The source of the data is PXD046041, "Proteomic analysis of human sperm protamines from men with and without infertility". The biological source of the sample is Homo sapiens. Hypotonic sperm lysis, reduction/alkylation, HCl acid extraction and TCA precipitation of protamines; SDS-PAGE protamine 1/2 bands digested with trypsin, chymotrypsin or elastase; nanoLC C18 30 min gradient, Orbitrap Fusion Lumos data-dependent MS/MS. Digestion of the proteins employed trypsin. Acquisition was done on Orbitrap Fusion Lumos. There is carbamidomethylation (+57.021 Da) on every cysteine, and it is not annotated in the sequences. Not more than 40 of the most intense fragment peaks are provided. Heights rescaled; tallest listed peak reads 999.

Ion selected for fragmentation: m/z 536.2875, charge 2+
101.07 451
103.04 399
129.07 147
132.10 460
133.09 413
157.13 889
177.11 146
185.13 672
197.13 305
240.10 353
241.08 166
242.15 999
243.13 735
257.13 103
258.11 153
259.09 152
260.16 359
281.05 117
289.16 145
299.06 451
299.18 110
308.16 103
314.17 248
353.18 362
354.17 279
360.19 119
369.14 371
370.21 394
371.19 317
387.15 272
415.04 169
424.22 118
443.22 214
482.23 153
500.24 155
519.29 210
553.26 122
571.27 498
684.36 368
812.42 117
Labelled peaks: {"y2 +IQ": 260.16, "b2 +QE": 258.11, "b3 +L": 371.19, "b7": 812.42, "y1-H2O": 129.07, "y2-H2O": 242.15, "y2-NH3": 243.13, "y4-NH3": 443.22, "y5-NH3": 571.27, "y6-NH3": 684.36, "b2-H2O": 240.10, "b2-NH3": 241.08, "b3-H2O": 353.18, "b3-NH3": 354.17, "a1": 101.07, "int AEI": 314.17}
Putative peptide: QELIQAEIQ
Estimated probability: 50%